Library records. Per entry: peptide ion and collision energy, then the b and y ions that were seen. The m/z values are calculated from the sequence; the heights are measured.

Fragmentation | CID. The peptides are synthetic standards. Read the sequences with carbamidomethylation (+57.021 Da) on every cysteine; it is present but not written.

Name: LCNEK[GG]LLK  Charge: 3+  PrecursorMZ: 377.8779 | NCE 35
130.602 130 y2++
147.113 280 y1
260.197 350 y2
274.122 150 b2
308.213 80 y4++
388.165 30 b3
429.756 190 y6++
436.718 90 b6++
493.260 130 b7++
509.771 999 y7++
517.208 110 b4
615.419 40 y4
744.461 20 y5
759.345 40 b5
872.429 80 b6

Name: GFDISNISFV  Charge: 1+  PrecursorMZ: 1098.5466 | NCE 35
433.208 20 b4
579.314 50 y5
634.283 60 b6
666.346 90 y6
747.367 470 b7
779.430 40 y7
834.399 350 b8
894.457 20 y8
981.468 999 b9
1041.525 20 y9

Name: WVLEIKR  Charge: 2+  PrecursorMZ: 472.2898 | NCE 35
175.119 40 y1
286.155 210 b2
303.214 30 y2
329.716 80 y5++
379.250 40 y6++
399.239 30 b3
416.298 70 y3
528.282 30 b4
545.341 150 y4
641.366 40 b5
658.425 999 y5
757.493 70 y6
769.461 20 b6

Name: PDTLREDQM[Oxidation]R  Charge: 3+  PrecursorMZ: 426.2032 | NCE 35
175.119 24 y1
213.087 171 b2
314.135 24 b3
414.198 366 b7++
450.213 195 y3
482.237 97 y7++
532.761 853 y8++
565.240 73 y4
590.275 999 y9++

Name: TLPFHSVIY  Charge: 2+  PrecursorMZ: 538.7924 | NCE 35
182.081 170 y1
215.139 180 b2
295.165 150 y2
383.200 10 y6++
391.713 20 b7++
431.727 999 y7++
448.255 180 b8++
765.393 20 y6
782.420 190 b7
862.446 709 y7
895.504 450 b8

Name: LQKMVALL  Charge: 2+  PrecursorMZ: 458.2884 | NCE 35
132.102 40 y1
242.150 400 b2
245.186 240 y2
316.223 120 y3
336.199 30 b6++
370.245 190 b3
392.741 999 b7++
401.746 100 y7++
415.292 70 y4
501.285 60 b4
546.332 60 y5
600.354 380 b5
671.391 490 b6
674.427 989 y6
784.475 719 b7
802.486 110 y7

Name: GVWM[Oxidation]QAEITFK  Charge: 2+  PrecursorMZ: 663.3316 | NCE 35
294.181 50 y2
343.176 30 b3
395.229 260 y3
490.212 80 b4
492.247 10 y8++
508.313 120 y4
585.287 999 y9++
618.270 60 b5
634.821 60 y10++
637.356 100 y5
689.308 50 b6
708.393 110 y6
818.350 100 b7
836.451 160 y7
931.434 260 b8
983.487 140 y8
1032.482 70 b9
1169.566 30 y9
1179.550 50 b10

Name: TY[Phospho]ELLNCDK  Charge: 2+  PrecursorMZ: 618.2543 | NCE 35
262.140 60 y2
268.610 10 y4++
325.152 20 y5++
345.085 240 b2
422.170 110 y3
446.216 30 y7++
474.127 360 b3
536.213 529 y4
567.730 70 y8++
587.211 999 b4
649.297 539 y5
700.295 230 b5
762.381 260 y6
814.338 60 b6
891.424 420 y7
974.369 50 b7
1089.396 90 b8
1134.454 20 y8

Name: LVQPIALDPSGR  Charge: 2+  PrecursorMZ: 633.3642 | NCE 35
213.160 60 b2
341.218 280 b3
414.732 10 y8++
416.225 190 y4
463.259 50 y9++
527.288 440 y10++
531.252 170 y5
551.355 60 b5
576.822 20 y11++
622.392 100 b6
644.336 130 y6
715.373 90 y7
735.476 110 b7
828.457 20 y8
850.503 100 b8
925.510 999 y9
1053.569 50 y10

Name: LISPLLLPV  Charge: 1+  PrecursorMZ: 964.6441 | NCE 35
411.260 20 b4
524.344 90 b5
637.428 470 b6
651.444 50 y6
738.476 30 y7
750.512 999 b7
847.565 30 b8